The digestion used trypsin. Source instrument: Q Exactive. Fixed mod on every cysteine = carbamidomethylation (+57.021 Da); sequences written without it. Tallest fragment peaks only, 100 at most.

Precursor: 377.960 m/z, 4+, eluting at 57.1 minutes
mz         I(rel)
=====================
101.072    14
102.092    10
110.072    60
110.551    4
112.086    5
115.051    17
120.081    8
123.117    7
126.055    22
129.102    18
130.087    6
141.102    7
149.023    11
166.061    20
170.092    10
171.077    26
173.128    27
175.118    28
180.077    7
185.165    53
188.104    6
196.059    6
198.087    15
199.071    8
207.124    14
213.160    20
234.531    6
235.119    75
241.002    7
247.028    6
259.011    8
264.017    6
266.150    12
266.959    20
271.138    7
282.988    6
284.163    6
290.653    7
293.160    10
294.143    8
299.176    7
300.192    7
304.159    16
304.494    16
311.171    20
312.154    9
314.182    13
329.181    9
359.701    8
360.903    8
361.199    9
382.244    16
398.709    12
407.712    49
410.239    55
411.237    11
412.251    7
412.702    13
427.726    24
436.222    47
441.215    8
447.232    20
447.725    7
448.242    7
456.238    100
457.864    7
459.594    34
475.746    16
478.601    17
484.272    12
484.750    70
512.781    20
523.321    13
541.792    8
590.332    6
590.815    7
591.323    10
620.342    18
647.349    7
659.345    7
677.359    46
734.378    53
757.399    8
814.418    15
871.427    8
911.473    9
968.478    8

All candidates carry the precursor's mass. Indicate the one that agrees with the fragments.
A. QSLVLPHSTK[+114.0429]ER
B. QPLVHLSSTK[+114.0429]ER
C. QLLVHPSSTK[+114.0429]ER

Pick A, QSLVLPHSTK[+114.0429]ER. The counts of b and y ions that match are 11 for A, 4 for B and 4 for C.

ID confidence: 99%
Labelled peaks: a1 = 101.072 | immonium H = 110.072 | immonium R-17 = 112.086 | y1 = 175.118 | a2 = 188.104 | b2-18 = 198.087 | b2-17 = 199.071 | internal-SLV = 300.192 | y2 = 304.159 | b3-18 = 311.171 | b3-17 = 312.154 | b3 = 329.181 | y8^3 = 361.199 | b4-18 = 410.239 | y6^2 = 436.222 | y7-18^2 = 475.746 | y7^2 = 484.750 | b5-18 = 523.321 | y9^2 = 590.815 | y4 = 647.349 | b11-17^2 = 659.345 | y5 = 734.378 | y6 = 871.427 | y7 = 968.478